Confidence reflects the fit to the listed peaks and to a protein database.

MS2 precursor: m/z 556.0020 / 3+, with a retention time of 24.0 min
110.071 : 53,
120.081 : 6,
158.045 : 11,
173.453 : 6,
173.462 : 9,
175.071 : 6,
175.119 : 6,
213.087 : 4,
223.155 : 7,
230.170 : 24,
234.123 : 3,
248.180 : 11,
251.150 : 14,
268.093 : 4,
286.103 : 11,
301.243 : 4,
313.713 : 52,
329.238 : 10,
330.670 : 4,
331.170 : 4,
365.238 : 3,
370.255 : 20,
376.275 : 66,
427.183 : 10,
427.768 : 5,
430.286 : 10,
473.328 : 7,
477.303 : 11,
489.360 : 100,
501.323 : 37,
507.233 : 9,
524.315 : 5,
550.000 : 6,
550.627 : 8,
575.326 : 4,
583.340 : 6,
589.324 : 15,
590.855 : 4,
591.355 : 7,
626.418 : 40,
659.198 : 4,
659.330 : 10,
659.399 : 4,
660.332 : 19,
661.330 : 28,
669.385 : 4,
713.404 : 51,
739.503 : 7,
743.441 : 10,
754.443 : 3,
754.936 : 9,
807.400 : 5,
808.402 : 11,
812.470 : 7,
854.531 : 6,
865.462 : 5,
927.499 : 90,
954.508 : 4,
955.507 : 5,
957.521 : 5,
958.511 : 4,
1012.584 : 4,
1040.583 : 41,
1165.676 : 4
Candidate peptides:
1) [TMT6plex]-VTAPDVDLHLK[TMT6plex] (confidence 0.99)
Modifications: a TMT 6/10/11-plex tag on the N-terminus and a TMT 6/10/11-plex tag on K11; Chemical formula: C70[13C]8H130N16[15N]2O21; Monoisotopic mass: 1664.9867 Da; Error: -1.5 ppm; Explained intensity: 74%; Cleavages seen: 9 of 10; Species: Homo sapiens; Residues the ladder does not order: P4-D5
Identified fragments: 489.360: y2; 927.499: b7; 376.275: y1; 110.071: immonium H; 313.713: y3^2; 713.404: b5; 1040.583: b8; 626.418: y3; 501.323: b3; 230.170: tag ion; 370.255: y4^2; 589.324: b9^2; 251.150: internal LH; 477.303: y6^2; 329.238: b1; 427.183: internal PDVD; 430.286: b2; 473.328: a3; 739.503: y4; 812.470: b6; 223.155: internal LH-CO; 854.531: y5; 583.340: y8^2; 550.000: prec-H2O^3; 427.768: y5^2; 301.243: a1; 213.087: internal PD; 669.385: y10^2; 1165.676: y8; 1012.584: a8

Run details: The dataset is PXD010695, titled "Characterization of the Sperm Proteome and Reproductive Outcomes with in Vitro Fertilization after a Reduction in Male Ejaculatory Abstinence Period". organism=Homo sapiens. Recorded for this sample: material: sperm from semen; clinical group: normal. Protease: trypsin. Instrument used: Orbitrap Fusion. Fragmentation used: HCD.